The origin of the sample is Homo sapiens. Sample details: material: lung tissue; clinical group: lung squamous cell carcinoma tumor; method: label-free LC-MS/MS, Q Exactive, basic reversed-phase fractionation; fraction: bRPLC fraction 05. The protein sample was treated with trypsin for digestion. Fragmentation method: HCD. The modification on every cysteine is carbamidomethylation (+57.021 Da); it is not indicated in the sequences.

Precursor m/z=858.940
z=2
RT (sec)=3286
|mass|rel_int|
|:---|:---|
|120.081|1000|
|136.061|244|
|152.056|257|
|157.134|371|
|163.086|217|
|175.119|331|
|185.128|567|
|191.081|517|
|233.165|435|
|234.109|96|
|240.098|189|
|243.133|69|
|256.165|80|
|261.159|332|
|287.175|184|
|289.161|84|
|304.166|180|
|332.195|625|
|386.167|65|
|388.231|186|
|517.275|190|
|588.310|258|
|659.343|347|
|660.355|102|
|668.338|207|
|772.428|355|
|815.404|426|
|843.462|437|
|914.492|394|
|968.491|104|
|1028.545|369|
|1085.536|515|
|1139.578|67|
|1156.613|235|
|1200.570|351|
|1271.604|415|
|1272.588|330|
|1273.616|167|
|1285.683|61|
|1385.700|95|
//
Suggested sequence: (carb)-FLEQQNAALAAEVNR (99%)
Formula: C73H117N23O25
Matched intensity: 55%
Taxon: Homo sapiens
Measured neutral mass: 1715.865 Da
Peak identities:
Imm-F 120.081
int AL 185.128
b1+ 191.081
y8+ 843.462
y9+ 914.492
int AL-CO 157.134
y10+ 1028.545
y7+ 772.428
y6+ 659.343
y1+ 175.119
y5+ 588.310
y11+ 1156.613
a1+ 163.086
y4+ 517.275
y3+ 388.231
b2+ 304.166
y2+ 289.161
int AAL 256.165
int LE 243.133
y11-NH3+ 1139.578
int EQQ 386.167